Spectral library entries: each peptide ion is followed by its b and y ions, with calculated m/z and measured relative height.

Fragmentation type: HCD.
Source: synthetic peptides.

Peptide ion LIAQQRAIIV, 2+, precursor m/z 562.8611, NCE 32
- 118.086 8 (y1)
- 227.175 54 (b2)
- 231.170 36 (y2)
- 298.213 7 (b3)
- 344.254 1 (y3)
- 355.719 11 (b6²⁺)
- 391.238 39 (b7²⁺)
- 414.259 1 (y7²⁺)
- 426.271 1 (b4)
- 447.780 7 (b8²⁺)
- 449.777 1 (y8²⁺)
- 504.322 1 (b9²⁺)
- 554.330 1 (b5)
- 571.393 5 (y5)
- 699.451 12 (y6)
- 710.431 6 (b6)
- 781.468 43 (b7)
- 827.510 17 (y7)
- 894.552 53 (b8)
- 898.547 100 (y8)
- 1007.636 6 (b9)
- 1011.631 5 (y9)

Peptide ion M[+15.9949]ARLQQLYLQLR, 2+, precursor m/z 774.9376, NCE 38
- 175.119 100 (y1)
- 219.080 10 (b2)
- 288.203 19 (y2)
- 372.695 9 (b6²⁺)
- 375.181 6 (b3)
- 416.262 18 (y3)
- 429.237 11 (b7²⁺)
- 488.265 4 (b4)
- 510.768 4 (b8²⁺)
- 529.346 24 (y4)
- 616.324 6 (b5)
- 665.901 13 (y10²⁺)
- 692.409 53 (y5)
- 701.420 97 (y11²⁺)
- 744.382 14 (b6)
- 805.493 40 (y6)
- 857.466 21 (b7)
- 933.552 52 (y7)
- 1020.530 12 (b8)
- 1061.610 55 (y8)
- 1133.614 10 (b9)
- 1174.694 62 (y9)
- 1261.672 3 (b10)

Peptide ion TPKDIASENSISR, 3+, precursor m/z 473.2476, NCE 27
- 175.119 10 (y1)
- 188.121 1 (y3²⁺)
- 199.108 5 (b2)
- 231.637 2 (y4²⁺)
- 262.151 46 (y2)
- 278.160 1 (b5²⁺)
- 288.659 6 (y5²⁺)
- 313.679 7 (b6²⁺)
- 327.203 2 (b3)
- 353.180 2 (y6²⁺)
- 357.195 8 (b7²⁺)
- 375.235 43 (y3)
- 396.696 4 (y7²⁺)
- 421.716 5 (b8²⁺)
- 442.230 10 (b4)
- 462.267 67 (y4)
- 478.738 9 (b9²⁺)
- 522.254 6 (b10²⁺)
- 555.314 35 (b5)
- 576.310 100 (y5)
- 610.318 2 (y11²⁺)
- 626.351 51 (b6)
- 658.844 1 (y12²⁺)
- 705.353 21 (y6)
- 713.383 28 (b7)
- 792.385 29 (y7)
- 842.425 21 (b8)
- 956.468 3 (b9)
- 1043.500 2 (b10)

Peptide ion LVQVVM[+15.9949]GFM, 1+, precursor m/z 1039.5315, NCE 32
- 213.160 12 (b2)
- 341.218 100 (b3)
- 354.148 4 (y3)
- 440.287 59 (b4)
- 501.184 14 (y4)
- 539.355 15 (b5)
- 600.252 8 (y5)

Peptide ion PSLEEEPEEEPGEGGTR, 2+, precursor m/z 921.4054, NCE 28
- 175.119 2 (y1)
- 185.092 7 (b2)
- 298.176 9 (b3)
- 333.188 1 (y3)
- 390.210 7 (y4)
- 427.219 19 (b4)
- 556.261 16 (b5)
- 576.274 1 (y6)
- 579.257 5 (y11²⁺)
- 673.326 36 (y7)
- 685.304 36 (b6)
- 782.357 2 (b7)
- 802.369 10 (y8)
- 829.363 1 (y15²⁺)
- 911.399 2 (b8)
- 931.412 7 (y9)
- 1040.442 4 (b9)
- 1060.454 4 (y10)
- 1157.507 100 (y11)
- 1169.484 9 (b10)
- 1286.550 18 (y12)
- 1415.592 16 (y13)
- 1452.601 1 (b13)
- 1544.635 9 (y14)
- 1657.719 2 (y15)
- 1744.751 1 (y16)

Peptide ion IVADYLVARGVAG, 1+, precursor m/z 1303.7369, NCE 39
- 147.076 3 (y2)
- 213.160 53 (b2)
- 284.197 13 (b3)
- 303.166 2 (y4)
- 399.224 55 (b4)
- 459.267 12 (y5)
- 530.305 15 (y6)
- 562.287 57 (b5)
- 629.373 9 (y7)
- 675.371 18 (b6)
- 742.457 9 (y8)
- 774.440 3 (b7)
- 845.477 2 (b8)
- 905.520 100 (y9)
- 1001.578 9 (b9)
- 1020.547 3 (y10)

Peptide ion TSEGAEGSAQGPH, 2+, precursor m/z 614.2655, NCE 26
- 156.077 4 (y1)
- 189.087 26 (b2)
- 253.130 6 (y2)
- 310.151 28 (y3)
- 318.130 9 (b3)
- 375.151 10 (b4)
- 391.675 2 (y8²⁺)
- 427.194 2 (y9²⁺)
- 438.210 10 (y4)
- 446.188 13 (b5)
- 455.704 2 (y10²⁺)
- 509.247 18 (y5)
- 520.226 34 (y11²⁺)
- 563.742 13 (y12²⁺)
- 575.231 14 (b6)
- 596.279 18 (y6)
- 632.252 2 (b7)
- 653.300 100 (y7)
- 719.284 3 (b8)
- 782.343 75 (y8)
- 790.321 2 (b9)
- 853.380 28 (y9)
- 910.401 77 (y10)
- 918.380 5 (b10)
- 1039.444 28 (y11)
- 1126.476 3 (y12)

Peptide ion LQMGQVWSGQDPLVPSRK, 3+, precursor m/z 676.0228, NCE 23
- 147.113 6 (y1)
- 242.150 86 (b2)
- 244.153 2 (y4²⁺)
- 373.190 7 (b3)
- 398.756 24 (y7²⁺)
- 456.269 4 (y8²⁺)
- 487.299 38 (y4)
- 548.809 4 (y10²⁺)
- 558.270 6 (b5)
- 586.367 5 (y5)
- 592.325 11 (y11²⁺)
- 657.339 21 (b6)
- 685.365 31 (y12²⁺)
- 734.899 15 (y13²⁺)
- 796.504 10 (y7)
- 798.928 5 (y14²⁺)
- 827.439 38 (y15²⁺)
- 843.418 6 (b7)
- 892.959 100 (y16²⁺)
- 956.989 7 (y17²⁺)

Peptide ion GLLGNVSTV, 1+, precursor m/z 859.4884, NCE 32
- 118.086 2 (y1)
- 171.113 32 (b2)
- 219.134 17 (y2)
- 284.197 40 (b3)
- 306.166 20 (y3)
- 341.218 19 (b4)
- 405.234 4 (y4)
- 455.261 41 (b5)
- 554.330 100 (b6)
- 576.299 7 (y6)
- 641.362 19 (b7)
- 689.383 14 (y7)
- 742.409 8 (b8)